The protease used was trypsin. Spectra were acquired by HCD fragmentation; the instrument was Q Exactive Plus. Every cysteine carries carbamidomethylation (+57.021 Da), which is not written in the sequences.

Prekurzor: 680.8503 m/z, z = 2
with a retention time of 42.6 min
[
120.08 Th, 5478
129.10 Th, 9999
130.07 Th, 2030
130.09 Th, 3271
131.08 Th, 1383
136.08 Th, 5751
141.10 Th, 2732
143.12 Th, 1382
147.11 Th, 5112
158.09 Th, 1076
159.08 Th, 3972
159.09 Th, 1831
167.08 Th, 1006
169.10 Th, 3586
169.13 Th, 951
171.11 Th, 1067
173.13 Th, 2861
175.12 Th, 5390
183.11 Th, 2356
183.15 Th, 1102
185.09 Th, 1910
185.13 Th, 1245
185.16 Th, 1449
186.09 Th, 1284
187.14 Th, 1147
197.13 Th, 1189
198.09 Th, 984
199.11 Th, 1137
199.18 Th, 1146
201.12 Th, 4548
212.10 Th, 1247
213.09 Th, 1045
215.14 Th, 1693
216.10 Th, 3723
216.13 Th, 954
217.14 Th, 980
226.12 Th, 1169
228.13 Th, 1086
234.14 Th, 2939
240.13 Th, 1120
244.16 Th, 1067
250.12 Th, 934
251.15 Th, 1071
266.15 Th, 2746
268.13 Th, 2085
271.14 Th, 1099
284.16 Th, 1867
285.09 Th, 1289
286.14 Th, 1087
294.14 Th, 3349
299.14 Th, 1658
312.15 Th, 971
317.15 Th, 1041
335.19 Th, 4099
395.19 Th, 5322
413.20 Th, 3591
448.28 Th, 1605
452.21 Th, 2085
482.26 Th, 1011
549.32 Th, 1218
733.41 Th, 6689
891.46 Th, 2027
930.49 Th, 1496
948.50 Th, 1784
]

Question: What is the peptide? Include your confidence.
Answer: (pyro)-QTVTGGTPSTLTSK (0.99)

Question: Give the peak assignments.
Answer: 147.11 y1 | 234.14 y2 | 335.19 y3 | 448.28 y4 | 549.32 y5 | 733.41 y7 | 948.50 y10 | 213.09 b2 | 312.15 b3 | 413.20 b4 | 129.10 y1-H2O | 130.09 y1-NH3 | 216.13 y2-H2O | 930.49 y10-H2O | 294.14 b3-H2O | 395.19 b4-H2O | 452.21 b5-H2O | 185.09 a2 | 284.16 a3 | 198.09 internal TGG-H2O | 216.10 internal TGG | 268.13 internal TPS-H2O | 286.14 internal TPS | 317.15 internal TGGT

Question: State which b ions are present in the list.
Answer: b2, b3 and b4.

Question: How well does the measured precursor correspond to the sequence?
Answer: -1.6 ppm, based on a calculated m/z of 680.8514.

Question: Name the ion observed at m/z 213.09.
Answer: The signal at m/z 213.09 is annotated b2: the first 2 residues (QT), charge 1+.